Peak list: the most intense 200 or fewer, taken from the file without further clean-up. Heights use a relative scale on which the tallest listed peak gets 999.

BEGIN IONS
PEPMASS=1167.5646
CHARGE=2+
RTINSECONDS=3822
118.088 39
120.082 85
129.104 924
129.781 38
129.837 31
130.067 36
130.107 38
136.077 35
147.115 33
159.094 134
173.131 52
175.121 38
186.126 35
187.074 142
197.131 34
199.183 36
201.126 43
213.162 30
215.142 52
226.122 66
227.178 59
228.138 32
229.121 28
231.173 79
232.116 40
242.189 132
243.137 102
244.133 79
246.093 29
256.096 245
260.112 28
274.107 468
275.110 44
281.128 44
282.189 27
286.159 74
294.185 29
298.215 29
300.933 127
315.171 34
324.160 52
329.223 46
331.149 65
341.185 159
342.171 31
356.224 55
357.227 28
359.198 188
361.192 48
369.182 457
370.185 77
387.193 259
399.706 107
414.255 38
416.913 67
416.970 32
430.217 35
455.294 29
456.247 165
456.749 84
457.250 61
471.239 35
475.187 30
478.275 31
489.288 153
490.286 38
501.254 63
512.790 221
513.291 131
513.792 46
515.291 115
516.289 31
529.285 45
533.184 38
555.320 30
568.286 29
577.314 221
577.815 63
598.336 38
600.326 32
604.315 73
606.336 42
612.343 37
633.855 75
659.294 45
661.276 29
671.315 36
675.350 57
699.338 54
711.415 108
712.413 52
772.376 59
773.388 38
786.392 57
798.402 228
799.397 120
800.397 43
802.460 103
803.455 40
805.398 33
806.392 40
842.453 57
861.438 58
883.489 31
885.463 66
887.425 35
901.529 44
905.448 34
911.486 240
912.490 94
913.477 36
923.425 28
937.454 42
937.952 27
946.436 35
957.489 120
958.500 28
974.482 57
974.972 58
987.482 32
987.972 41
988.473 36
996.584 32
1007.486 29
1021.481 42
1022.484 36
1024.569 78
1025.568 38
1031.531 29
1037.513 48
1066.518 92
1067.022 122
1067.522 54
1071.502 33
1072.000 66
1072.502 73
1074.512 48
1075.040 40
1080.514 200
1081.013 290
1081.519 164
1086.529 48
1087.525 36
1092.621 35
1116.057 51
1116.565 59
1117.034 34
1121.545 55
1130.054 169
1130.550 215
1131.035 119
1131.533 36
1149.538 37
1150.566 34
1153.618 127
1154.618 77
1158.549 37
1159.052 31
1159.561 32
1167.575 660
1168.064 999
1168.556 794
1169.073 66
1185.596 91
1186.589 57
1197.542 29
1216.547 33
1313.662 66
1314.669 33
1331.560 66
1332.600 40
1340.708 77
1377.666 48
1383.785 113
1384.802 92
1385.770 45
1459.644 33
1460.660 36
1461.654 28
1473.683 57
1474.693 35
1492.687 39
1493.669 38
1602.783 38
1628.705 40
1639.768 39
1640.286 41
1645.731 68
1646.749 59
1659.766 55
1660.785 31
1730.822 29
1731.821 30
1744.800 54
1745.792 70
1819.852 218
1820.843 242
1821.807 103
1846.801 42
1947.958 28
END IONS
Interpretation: GESLKPVMDEVQC(+57.02)WADKWVG
Estimated confidence: 99%
Next best: n/a
Mods: carbamidomethylation on C13; Chemical formula: C103H156N26O32S2; Calculated mass: 2333.0820 Da; Neutral mass: 2333.115 Da
Peak identities:
ion	m/z
Imm-W	159.094
b2	187.074
b3-H2O	256.096
b3	274.107
b3 M+1	275.110
internal-ADK	315.171
internal-SLK	329.223
a4	359.198
y3	361.192
b4-H2O	369.182
b4-H2O M+1	370.185
b4	387.193
internal-KWV	414.255
internal-DKW	430.217
y4	489.288
internal-WADK	501.254
b5	515.291
b5 M+1	516.289
internal-DKWV	529.285
y5	604.315
b6	612.343
internal-PVMDEV	671.315
y6	675.350
b7	711.415
b7 M+1	712.413
b8	842.453
y7	861.438
b16++	923.425
b9	957.489
b9 M+1	958.500
y16++	974.482
b17++	987.482
y8	1021.481
y8 M+1	1022.484
b18-H2O++	1071.502
b18-NH3++	1072.000
b18-NH3++ M+1	1072.502
b18++	1080.514
b18++ M+1	1081.013
b18++ M+2	1081.519
b10	1086.529
b10 M+1	1087.525
b19-NH3++	1121.545
b19++	1130.054
b19++ M+1	1130.550
y9	1149.538
parent-H2O++	1158.549
parent-H2O++ M+1	1159.052
parent-H2O++ M+2	1159.561
b11	1185.596
b11 M+1	1186.589
b12	1313.662
b12 M+1	1314.669
b13	1473.683
b13 M+1	1474.693
y12	1492.687
b14	1659.766
b15	1730.822
b15 M+1	1731.821
y15	1819.852
y15 M+1	1820.843
y16	1947.958

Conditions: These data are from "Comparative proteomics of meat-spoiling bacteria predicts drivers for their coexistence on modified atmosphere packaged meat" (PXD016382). Sample details: material: bacterial cells; medium: meat simulation medium; time: exponential growth phase. Digestion: trypsin. Setup: Q Exactive HF-X, HCD.